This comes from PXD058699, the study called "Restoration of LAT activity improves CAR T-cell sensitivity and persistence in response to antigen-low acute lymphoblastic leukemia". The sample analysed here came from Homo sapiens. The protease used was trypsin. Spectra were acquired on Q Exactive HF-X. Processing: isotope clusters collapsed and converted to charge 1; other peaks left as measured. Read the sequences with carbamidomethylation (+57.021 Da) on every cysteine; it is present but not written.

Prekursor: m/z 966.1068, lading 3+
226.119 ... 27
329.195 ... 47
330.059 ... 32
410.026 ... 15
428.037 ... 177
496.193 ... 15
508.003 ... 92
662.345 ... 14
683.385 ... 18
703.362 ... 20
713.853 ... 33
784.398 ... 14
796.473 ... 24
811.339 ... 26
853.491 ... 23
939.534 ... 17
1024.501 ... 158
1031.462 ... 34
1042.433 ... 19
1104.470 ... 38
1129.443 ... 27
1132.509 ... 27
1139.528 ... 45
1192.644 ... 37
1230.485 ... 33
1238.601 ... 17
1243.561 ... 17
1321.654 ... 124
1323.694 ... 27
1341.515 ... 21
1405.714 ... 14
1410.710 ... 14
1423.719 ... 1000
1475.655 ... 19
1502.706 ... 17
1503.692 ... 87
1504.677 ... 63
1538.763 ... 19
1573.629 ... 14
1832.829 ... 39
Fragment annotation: {"329.195": "y3", "496.193": "y4", "662.345": "b12++", "683.385": "b6", "784.398": "y8-H3PO4", "796.473": "b7", "811.339": "y7", "853.491": "b8", "1031.462": "y10-H3PO4", "1042.433": "y19-NH3++", "1129.443": "y10", "1132.509": "y11-H3PO4", "1192.644": "b11", "1230.485": "y11", "1323.694": "b12", "1341.515": "y12-NH3", "1410.710": "b13", "1475.655": "y14-H3PO4", "1538.763": "b14", "1573.629": "y14"}
ID: RLELGNLGNPQMSQQTSCASLDS[Phospho]PGR (prob. 0.98)
PTMs: phosphorylation on S23
Formula: C113H191N38O45PS2
Protein's organism: Homo sapiens
Observed mass: 2895.299 Da
Order not fixed by the main ion series: R1-N6, N9-Q11, S17-A19, S20-D22, P24-R26